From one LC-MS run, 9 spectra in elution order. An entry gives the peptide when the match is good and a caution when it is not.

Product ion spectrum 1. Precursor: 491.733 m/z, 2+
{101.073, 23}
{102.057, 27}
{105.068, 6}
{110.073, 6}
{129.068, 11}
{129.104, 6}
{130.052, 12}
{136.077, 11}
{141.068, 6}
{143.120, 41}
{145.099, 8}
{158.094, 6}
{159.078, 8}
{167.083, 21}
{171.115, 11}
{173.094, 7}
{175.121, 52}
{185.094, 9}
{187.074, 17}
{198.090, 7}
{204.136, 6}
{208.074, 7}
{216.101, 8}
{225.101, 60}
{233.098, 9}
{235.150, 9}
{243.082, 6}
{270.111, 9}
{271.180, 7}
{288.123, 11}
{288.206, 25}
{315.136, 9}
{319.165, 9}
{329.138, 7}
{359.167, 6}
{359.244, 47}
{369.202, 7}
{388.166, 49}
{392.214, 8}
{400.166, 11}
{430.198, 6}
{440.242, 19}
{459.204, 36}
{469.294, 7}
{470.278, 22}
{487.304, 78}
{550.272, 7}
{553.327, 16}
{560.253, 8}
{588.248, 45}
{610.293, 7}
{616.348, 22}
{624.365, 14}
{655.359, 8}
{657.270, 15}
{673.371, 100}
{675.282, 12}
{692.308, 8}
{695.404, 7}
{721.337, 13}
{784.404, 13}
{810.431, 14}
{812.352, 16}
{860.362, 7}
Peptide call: GLSDYQN[Deamidated]GK
Confidence: 0.55
Explained peaks:
101.073: immonium Q
129.104: y1-H2O+
136.077: immonium Y
143.120: a2+
171.115: b2+
204.136: y2+
319.165: y3+
430.198: y4-NH3+
610.293: y5+
812.352: y7+

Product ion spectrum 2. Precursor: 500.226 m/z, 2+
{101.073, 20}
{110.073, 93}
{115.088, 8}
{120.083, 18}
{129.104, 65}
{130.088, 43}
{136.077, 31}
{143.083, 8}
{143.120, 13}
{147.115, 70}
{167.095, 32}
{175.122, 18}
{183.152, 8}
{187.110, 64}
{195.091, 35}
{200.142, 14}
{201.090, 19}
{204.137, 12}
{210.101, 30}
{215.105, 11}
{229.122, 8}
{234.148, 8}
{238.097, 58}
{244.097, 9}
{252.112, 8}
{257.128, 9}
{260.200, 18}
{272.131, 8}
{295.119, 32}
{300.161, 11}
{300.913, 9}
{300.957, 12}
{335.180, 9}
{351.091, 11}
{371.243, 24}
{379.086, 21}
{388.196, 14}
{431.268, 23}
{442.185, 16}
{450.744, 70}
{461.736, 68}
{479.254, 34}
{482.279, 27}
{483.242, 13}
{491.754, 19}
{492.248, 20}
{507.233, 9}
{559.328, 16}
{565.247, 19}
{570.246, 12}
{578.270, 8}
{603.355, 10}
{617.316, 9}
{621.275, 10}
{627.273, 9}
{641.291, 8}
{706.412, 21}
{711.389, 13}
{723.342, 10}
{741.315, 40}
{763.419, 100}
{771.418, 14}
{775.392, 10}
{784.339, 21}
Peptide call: DVYNGDMGK selected as M+1
Confidence: 0.85
Order not fixed by the main ion series: D1-V2, G5-D6
Explained peaks:
129.104: y1-H2O+
130.088: y1-NH3+
136.077: immonium Y
147.115: y1+
187.110: a2+
204.137: y2+
215.105: b2+
335.180: y3+
507.233: y5+
621.275: y6+
784.339: y7+

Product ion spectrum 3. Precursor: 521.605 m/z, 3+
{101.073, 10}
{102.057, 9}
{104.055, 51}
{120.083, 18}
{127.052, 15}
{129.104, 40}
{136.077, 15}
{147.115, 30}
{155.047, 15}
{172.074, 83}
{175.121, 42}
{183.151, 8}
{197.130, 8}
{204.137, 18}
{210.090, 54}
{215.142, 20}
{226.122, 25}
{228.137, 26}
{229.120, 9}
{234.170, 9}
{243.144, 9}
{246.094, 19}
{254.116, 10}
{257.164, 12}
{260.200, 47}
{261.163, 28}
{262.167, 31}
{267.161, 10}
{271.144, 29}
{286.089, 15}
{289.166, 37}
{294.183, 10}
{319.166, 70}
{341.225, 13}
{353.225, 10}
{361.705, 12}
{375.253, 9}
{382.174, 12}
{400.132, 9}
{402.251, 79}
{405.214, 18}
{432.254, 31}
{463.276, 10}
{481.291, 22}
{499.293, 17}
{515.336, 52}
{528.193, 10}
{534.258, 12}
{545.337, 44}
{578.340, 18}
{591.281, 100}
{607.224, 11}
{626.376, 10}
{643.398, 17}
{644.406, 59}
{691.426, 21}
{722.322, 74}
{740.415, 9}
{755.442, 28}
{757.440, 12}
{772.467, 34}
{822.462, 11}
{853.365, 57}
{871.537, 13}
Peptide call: ELKQPLMMGETER selected as M+1
Confidence: 0.99
Order not fixed by the main ion series: E1-Q4, P5-L6, T11-E12
Explained peaks:
101.073: immonium Q
102.057: a1+
104.055: immonium M
175.121: y1+
215.142: a2+
353.225: b3-H2O+
405.214: y3+
499.293: b4+
534.258: y4+
578.340: b5-H2O+
591.281: y5+
691.426: b6-H2O+
722.322: y6+
822.462: b7-H2O+
853.365: y7+

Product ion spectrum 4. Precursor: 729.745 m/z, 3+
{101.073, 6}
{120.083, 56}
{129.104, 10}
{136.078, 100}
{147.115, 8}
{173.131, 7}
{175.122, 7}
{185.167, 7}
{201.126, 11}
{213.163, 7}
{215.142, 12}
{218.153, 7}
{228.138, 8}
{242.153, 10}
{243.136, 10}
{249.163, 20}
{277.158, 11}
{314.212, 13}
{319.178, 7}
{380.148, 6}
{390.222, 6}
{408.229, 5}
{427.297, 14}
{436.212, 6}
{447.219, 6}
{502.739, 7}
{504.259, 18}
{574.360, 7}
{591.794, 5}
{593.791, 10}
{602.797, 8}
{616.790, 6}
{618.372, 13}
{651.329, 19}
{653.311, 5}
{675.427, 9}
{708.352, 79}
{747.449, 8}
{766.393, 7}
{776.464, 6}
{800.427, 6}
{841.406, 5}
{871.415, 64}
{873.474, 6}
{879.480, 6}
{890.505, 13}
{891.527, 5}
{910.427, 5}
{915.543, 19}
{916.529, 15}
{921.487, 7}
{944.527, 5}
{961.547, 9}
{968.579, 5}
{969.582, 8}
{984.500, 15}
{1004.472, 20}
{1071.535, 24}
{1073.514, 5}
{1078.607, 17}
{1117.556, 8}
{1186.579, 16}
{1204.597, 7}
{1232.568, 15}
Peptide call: KLIQYTPAYFANTTTAALAK selected as M+1
Confidence: 0.90
Order not fixed by the main ion series: K1-T6, P7-A8, T15-L18
Explained peaks:
101.073: immonium Q
120.083: immonium F
129.104: y1-H2O+
136.078: immonium Y
147.115: y1+
201.126: y2-NH3+
218.153: y2+
314.212: y3-NH3+
574.360: y6+
747.449: b6+
776.464: y8+
873.474: y9-NH3+
890.505: y9+
915.543: b8+
961.547: y10+
1078.607: b9+

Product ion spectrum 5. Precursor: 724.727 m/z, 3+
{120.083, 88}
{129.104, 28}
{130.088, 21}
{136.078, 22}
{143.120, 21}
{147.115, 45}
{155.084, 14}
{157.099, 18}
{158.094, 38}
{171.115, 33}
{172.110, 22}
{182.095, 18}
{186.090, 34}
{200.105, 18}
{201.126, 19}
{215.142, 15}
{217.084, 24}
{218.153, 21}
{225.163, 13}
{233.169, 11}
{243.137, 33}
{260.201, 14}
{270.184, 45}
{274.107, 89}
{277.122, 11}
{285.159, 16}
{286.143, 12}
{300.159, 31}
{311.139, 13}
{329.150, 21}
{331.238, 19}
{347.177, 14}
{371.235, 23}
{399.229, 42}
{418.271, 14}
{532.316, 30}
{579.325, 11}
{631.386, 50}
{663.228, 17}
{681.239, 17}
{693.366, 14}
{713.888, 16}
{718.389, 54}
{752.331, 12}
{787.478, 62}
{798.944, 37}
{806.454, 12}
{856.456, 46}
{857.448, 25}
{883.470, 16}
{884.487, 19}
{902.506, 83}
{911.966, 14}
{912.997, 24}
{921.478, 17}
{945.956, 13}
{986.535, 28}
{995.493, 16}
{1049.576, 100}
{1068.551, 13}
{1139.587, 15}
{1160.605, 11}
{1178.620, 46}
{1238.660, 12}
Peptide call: QAFIDGILLGRGEEPEDIAK selected as M+1
Confidence: 0.90
Order not fixed by the main ion series: Q1-A2, G6-I7, L8-D17
Explained peaks:
120.083: immonium F
129.104: y1-H2O+
130.088: y1-NH3+
147.115: y1+
172.110: a2+
182.095: b2-H2O+
200.105: b2+
201.126: y2-NH3+
218.153: y2+
286.143: int IDG
300.159: int DIA
331.238: y3+
347.177: b3+
399.229: int IDGI
713.888: y13++
718.389: prec-H2O+++
798.944: y15++
856.456: y16++
911.966: b17-H2O++
912.997: y17++
986.535: y18++

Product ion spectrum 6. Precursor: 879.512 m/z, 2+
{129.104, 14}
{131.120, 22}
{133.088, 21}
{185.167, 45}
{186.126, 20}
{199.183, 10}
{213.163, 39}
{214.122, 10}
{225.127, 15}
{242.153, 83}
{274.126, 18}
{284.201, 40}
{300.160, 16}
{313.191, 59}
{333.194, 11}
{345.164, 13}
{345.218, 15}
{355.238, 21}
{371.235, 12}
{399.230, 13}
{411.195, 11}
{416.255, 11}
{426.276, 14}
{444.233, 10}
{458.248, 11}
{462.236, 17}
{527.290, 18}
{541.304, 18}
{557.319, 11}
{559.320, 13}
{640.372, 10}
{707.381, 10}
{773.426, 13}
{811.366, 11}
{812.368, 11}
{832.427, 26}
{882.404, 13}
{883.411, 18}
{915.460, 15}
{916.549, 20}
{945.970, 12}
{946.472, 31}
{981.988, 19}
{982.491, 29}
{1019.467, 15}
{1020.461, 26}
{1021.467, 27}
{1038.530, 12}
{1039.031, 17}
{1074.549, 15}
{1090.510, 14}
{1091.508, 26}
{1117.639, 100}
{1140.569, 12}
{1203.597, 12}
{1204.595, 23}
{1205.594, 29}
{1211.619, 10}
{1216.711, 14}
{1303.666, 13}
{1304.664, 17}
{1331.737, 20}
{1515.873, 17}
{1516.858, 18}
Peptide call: LQALDVPVTLYGAAPTK selected as M+1
Confidence: 0.99
Order not fixed by the main ion series: L1-Q2, P7-L10, Y11-A13, P15-K17
Explained peaks:
129.104: y1-H2O+
225.127: b2-NH3+
242.153: b2+
300.160: int ALD
313.191: b3+
345.218: y3+
399.230: y4-NH3+
416.255: y4+
426.276: b4+
527.290: y6-NH3+
541.304: b5+
559.320: y11++
640.372: b6+
707.381: y7+
1117.639: y11+
1216.711: y12+
1331.737: y13+
1515.873: y15+

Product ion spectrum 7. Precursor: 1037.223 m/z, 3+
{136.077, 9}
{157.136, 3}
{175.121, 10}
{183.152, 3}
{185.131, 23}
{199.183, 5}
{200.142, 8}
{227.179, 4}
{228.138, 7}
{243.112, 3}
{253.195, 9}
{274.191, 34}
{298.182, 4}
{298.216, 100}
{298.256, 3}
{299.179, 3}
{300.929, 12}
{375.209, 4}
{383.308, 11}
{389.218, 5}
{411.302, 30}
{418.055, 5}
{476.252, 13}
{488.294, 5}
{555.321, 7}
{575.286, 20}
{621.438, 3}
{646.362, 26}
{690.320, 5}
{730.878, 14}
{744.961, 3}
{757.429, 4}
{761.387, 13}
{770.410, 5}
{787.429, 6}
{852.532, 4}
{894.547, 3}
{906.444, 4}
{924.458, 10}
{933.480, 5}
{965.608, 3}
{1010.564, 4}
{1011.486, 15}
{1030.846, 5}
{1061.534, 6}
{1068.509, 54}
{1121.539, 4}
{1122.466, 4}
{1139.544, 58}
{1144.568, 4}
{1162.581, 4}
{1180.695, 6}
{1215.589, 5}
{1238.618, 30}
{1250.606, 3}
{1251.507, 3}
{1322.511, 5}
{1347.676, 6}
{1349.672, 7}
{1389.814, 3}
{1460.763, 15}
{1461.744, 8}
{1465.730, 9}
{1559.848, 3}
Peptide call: ALIIPISSGISGAYQTANLVAGSYDGLSDVR selected as M+1
Confidence: 0.80
Runners-up: ALIIPISSGISGAYQ[Deamidated]TANLVAGSYDGLSDVR - 0.10; ALIIPISSGISGAYQTAN[Deamidated]LVAGSYDGLSDVR - 0.05
Deamidation and a 13C precursor both add about 1 Da.
Explained peaks (best match):
136.077: immonium Y
157.136: a2+
175.121: y1+
185.131: b2+
199.183: int LI-CO
200.142: int NL-CO
227.179: int LI
228.138: int NL
274.191: y2+
298.182: int PIS
298.216: b3+
383.308: a4+
389.218: y3+
411.302: b4+
476.252: y4+
555.321: int PISSGI
621.438: b6+
646.362: y6+
761.387: y7+
852.532: b9+
906.444: y8-H2O+
924.458: y8+
965.608: b10+
1011.486: y9+
1068.509: y10+
1121.539: y11-H2O+
1139.544: y11+
1180.695: b13+
1238.618: y12+
1349.672: y27++
1465.730: y14+

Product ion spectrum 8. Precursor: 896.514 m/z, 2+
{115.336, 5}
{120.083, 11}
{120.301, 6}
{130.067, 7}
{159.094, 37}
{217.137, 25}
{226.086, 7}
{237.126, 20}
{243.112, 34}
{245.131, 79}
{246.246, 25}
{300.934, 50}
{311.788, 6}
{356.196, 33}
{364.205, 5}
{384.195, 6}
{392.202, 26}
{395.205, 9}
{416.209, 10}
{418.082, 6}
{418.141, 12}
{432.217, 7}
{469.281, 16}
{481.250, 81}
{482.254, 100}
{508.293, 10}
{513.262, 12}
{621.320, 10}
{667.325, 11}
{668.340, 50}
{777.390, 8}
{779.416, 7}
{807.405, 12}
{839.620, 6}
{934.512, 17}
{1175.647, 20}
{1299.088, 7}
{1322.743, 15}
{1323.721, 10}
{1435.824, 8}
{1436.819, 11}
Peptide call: NQLLFQIAQQVIGYR selected as M+1
Confidence: 0.99
Order not fixed by the main ion series: N1-Q2, Q6-I7, A8-V11, G13-R15
Explained peaks:
120.083: immonium F
226.086: b2-NH3+
243.112: b2+
356.196: b3+
395.205: y3+
469.281: b4+
508.293: y4+
934.512: y8+
1175.647: y10+
1322.743: y11+
1435.824: y12+
1436.819: b13-NH3+

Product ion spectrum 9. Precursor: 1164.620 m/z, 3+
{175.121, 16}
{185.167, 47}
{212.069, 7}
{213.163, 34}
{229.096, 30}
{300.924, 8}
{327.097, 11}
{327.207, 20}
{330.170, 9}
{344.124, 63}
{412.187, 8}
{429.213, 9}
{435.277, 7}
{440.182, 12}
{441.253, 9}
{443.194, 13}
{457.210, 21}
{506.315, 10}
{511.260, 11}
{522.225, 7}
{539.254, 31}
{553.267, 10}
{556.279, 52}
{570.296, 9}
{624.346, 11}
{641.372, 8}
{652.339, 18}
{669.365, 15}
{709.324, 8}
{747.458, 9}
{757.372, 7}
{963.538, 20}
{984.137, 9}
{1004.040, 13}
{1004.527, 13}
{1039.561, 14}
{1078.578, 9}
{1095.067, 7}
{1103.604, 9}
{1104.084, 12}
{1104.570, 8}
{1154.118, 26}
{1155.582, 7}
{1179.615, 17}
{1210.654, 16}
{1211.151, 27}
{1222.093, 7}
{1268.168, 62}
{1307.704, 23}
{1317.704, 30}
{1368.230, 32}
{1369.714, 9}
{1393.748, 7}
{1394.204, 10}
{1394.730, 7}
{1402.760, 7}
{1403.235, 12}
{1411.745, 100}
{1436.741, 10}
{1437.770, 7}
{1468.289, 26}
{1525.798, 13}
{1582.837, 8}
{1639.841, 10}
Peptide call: LVNNDISTVDLTQATLENIEKTDSELQAFIR selected as M+1
Confidence: 0.99
Order not fixed by the main ion series: L1-V2, T12-Q13, T15-E20, S24-E25, L26-Q27, F29-I30
Explained peaks:
175.121: y1+
185.167: a2+
213.163: b2+
229.096: int NN
327.207: b3+
330.170: int DLT
344.124: int NND
435.277: y3+
441.253: b4+
443.194: int VNND
457.210: int NNDI
506.315: y4+
539.254: b5-NH3+
556.279: b5+
641.372: a6+
652.339: b6-NH3+
669.365: b6+
747.458: y6+
963.538: y8+
1004.040: y17++
1039.561: y18++
1078.578: y9+
1095.067: y19-NH3++
1154.118: y20++
1179.615: y10+
1210.654: y21++
1211.151: y21++ iso1
1268.168: y22++
1307.704: y11+
1317.704: y23++
1368.230: y24++
1403.235: y25-NH3++
1411.745: y25++
1468.289: y26++
1525.798: y27++
1582.837: y28++
1639.841: y29++

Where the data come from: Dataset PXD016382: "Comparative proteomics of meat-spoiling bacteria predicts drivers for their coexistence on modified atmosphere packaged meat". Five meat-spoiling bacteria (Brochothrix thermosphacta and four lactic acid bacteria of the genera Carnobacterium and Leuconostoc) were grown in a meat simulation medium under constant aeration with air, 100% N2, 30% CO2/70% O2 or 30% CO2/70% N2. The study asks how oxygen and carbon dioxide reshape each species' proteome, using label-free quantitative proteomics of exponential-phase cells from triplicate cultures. Recorded for this sample: material: bacterial cells; medium: meat simulation medium; time: exponential growth phase. Protease for the digest: trypsin. MS2 spectra: HCD, acquired on Q Exactive HF-X.